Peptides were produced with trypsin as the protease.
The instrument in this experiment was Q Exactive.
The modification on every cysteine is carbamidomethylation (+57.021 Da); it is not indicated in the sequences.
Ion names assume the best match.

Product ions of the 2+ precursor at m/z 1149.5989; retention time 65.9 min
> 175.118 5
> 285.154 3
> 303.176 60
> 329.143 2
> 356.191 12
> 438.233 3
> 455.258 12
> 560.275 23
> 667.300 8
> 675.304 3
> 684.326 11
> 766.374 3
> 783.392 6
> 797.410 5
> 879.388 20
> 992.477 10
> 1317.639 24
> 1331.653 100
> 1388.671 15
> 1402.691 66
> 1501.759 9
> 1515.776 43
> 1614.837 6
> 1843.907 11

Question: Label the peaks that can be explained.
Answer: 175.118 y1, 303.176 y2, 560.275 y5, 675.304 y6, 879.388 y8, 992.477 y9, 1317.639 y12, 1388.671 y13, 1501.759 y14, 1614.837 y15, 1843.907 y17, 356.191 b4, 455.258 b5, 684.326 b7, 797.410 b8, 438.233 b5-NH3, 667.300 b7-NH3, 285.154 internal-VAN, 329.143 internal-VND

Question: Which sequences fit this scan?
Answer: AVANVNDIIAPEVIGFDAADQR
Confidence in the match: fairly confident
Not ruled out: none